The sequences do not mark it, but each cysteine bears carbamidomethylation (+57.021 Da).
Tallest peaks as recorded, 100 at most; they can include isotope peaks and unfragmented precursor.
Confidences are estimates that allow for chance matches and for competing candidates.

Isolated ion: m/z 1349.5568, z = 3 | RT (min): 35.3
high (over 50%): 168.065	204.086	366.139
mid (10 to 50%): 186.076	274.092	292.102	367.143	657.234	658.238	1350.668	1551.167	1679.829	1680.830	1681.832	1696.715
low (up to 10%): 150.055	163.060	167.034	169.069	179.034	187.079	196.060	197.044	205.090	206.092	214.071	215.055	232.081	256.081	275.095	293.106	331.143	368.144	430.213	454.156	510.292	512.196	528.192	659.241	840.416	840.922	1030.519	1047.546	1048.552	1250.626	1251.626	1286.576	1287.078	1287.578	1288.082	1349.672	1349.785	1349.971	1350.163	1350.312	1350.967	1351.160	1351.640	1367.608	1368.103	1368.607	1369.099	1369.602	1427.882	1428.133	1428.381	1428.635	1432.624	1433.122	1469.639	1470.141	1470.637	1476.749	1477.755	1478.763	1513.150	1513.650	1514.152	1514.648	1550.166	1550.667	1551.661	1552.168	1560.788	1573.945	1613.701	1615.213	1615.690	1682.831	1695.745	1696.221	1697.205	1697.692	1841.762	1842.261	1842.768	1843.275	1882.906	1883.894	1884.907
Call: CGLVPVLAENYNK with an N-glycan of about 2570 Da, composition not settled (fairly high, 90%)
Precursor neutral mass: 4045.649 Da
Identified fragments:
ox HexNAc-2H2O 168.065
ox HexNAc-2H2O+i 169.069
ox HexNAc-H2O 186.076
ox HexNAc-H2O+i 187.079
ox HexNAc 204.086
ox HexNAc+i 205.090
ox HexNAc+2i 206.092
ox NeuAc-H2O 274.092
ox NeuAc-H2O+i 275.095
ox NeuAc 292.102
ox NeuAc+i 293.106
b3 331.143
ox HexHexNAc 366.139
ox HexHexNAc+i 367.143
ox HexHexNAc+2i 368.144
b4 430.213
int(PVLAE) 510.292
ox Hex2HexNAc 528.192
ox HexHexNAcNeuAc 657.234
ox HexHexNAcNeuAc+i 658.238
ox HexHexNAcNeuAc+2i 659.241
Y1^2 840.416
Y1^2+i 840.922
y9-NH3 1030.519
y9 1047.546
y9+i 1048.552
Y0 1476.749
Y0+i 1477.755
Y0+2i 1478.763
Y1 1679.829
Y1+i 1680.830
Y1+2i 1681.832
Y1+3i 1682.831
Y2 1882.906
Y2+i 1883.894
Y2+2i 1884.907

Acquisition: The proteins underwent trypsin digestion. The experiment used HCD for fragmentation.